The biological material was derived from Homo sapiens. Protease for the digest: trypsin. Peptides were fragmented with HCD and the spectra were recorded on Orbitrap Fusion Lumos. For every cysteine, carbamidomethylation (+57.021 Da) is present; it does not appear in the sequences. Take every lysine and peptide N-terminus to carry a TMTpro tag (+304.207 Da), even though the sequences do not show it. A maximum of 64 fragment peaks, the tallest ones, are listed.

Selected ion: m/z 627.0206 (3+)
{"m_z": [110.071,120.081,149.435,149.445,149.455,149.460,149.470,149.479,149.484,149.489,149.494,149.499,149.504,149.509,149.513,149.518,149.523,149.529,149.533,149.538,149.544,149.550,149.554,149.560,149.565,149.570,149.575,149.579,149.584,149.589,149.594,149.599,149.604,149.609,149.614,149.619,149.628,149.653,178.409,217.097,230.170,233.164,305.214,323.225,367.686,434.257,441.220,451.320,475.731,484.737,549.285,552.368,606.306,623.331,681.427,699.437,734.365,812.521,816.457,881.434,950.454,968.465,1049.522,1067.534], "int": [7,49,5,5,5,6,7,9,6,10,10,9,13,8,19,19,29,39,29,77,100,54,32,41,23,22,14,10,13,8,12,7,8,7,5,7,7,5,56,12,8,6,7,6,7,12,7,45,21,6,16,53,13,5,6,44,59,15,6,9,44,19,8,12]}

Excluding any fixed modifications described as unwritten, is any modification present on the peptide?
Yes, deamidation on Q1.

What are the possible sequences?
Q[+0.9840]DGQFSVLFTK
Reliability: 99%
Also possible: none

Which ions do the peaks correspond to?
* 451.320 = y1
* 552.368 = y2
* 699.437 = y3
* 812.521 = y4
* 434.257 = b1
* 549.285 = b2
* 606.306 = b3
* 734.365 = b4
* 881.434 = b5
* 968.465 = b6
* 1067.534 = b7
* 681.427 = y3-H2O
* 950.454 = b6-H2O
* 1049.522 = b7-H2O
* 120.081 = imm F
* 305.214 = cleaved tag

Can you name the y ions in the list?
y1, y2, y3 and y4.

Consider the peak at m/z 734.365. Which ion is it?
The peak at m/z 734.365 is b4: the first 4 residues (QDGQ), charge 1+.

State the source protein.
Alpha-2-HS-glycoprotein (AHSG, P12763, Bos taurus), residues 121 to 131.